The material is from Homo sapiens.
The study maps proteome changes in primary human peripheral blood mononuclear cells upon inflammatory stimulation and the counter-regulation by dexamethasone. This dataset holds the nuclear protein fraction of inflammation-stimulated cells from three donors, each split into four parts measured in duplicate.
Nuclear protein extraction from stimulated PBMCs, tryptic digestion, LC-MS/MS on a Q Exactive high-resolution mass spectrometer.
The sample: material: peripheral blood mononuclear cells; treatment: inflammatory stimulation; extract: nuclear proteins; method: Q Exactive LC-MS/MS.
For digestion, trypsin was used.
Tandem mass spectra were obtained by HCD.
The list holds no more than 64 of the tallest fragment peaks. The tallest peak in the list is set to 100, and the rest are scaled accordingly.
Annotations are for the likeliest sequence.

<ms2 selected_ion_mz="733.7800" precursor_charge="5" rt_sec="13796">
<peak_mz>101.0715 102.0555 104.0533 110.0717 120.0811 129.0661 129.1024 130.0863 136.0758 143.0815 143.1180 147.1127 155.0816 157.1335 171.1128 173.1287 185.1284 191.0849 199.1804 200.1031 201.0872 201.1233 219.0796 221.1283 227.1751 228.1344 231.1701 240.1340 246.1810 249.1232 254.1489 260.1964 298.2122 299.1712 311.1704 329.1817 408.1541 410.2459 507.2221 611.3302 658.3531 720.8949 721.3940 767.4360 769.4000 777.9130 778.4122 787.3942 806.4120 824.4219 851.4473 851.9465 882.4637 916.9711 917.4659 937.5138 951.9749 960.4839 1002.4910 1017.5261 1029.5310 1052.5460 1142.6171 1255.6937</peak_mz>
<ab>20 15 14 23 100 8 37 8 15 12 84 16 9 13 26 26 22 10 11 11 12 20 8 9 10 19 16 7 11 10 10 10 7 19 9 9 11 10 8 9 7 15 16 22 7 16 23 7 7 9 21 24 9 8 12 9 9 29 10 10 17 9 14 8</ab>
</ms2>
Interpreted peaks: y(1) +K 147.1127 | y(2) +V 246.1810 | y(5) +PMH 611.3302 | y(6) +R 767.4360 | y(7) +D 882.4637 | y(8) +F 1029.5310 | y(9) +L 1142.6171 | y(10) +L 1255.6937 | y(12)^2 +GQ 720.8949 | y(13)^2 +N 777.9130 | y(14)^2 +F 851.4473 | y(15)^2 +M 916.9711 | y(16)^2 +S 960.4839 | y(18)^2 +AI 1052.5460 | b(2) +GI 171.1128 | b(3) +G 228.1344 | b(4) +T 329.1817 | y(1)-H2O 129.1024 | y(1)-NH3 130.0863 | y(13)-NH3^2 769.4000 | y(16)-NH3^2 951.9749 | b(4)-H2O 311.1704 | b(7)-H2O 658.3531 | b(8)-H2O 787.3942 | b(10)-H2O 1002.4910 | a(2) 143.1180 | int. AI-CO 157.1335 | int. TV-CO 173.1287 | int. AI 185.1284 | int. SM-CO 191.0849 | int. LL-CO 199.1804 | int. QA 200.1031 | int. EA 201.0872 | int. TV 201.1233 | int. SM 219.0796 | int. TF-CO 221.1283 | int. LL 227.1751 | int. TF 249.1232 | int. AVQ 299.1712 | Imm-Q 101.0715 | Imm-E 102.0555 | Imm-M 104.0533 | Imm-H 110.0717 | Imm-F 120.0811 | y(12)^2 iso1 721.3940 | y(13)^2 iso1 778.4122 | y(14)^2 iso1 851.9465 | y(15)^2 iso1 917.4659
Leading candidate: GIGTVTFEQSIEAVQAISMFNGQLLFDRPMHVK with an M+1 precursor (0.90)
Modifications: none
Monoisotopic mass: 3662.8589 Da
Intensity explained: 85%
Protein match: Heterogeneous nuclear ribonucleoprotein M (HNRNPM, P52272)
Location: 245-277
Species: Homo sapiens
Observed mass: 3663.864 Da (M+1 peak)
Residues whose order the peaks leave open: G1-I2, V5-Q15, A16-I17, G22-Q23, P29-H31